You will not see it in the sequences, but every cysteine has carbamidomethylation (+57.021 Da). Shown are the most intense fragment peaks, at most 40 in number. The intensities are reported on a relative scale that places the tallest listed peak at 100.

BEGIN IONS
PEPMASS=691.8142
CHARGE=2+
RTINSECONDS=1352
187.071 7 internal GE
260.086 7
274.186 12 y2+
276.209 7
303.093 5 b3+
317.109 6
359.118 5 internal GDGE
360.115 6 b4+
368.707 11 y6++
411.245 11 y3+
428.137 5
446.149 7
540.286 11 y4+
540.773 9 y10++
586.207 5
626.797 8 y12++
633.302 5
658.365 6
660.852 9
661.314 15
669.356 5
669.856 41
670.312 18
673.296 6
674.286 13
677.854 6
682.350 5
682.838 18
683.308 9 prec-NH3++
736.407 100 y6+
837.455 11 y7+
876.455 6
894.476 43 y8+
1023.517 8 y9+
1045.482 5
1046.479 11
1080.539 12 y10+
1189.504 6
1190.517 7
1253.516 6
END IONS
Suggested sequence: [Carbamyl]-SGDGEGTPVEHVR (99%)
Calculated monoisotopic mass: 1381.6222 Da
Mass error: -6.1 ppm
Bond coverage: 9 of 12
Protein match: Cytoplasmic FMR1-interacting protein 1 (CYFIP1, Q7L576)
Position in protein: 1228-1240
Species: Homo sapiens
Residues the ladder does not order: G2-D3, P8-V9, V12-R13

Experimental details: The material is from Homo sapiens. Recorded for this sample: strain: BT-474; material: cultured breast cancer cells; extract: full proteome, hydrophilic strong anion exchange fractionation; fraction: 12. Protease for the digest: trypsin. Peptide fragmentation: HCD.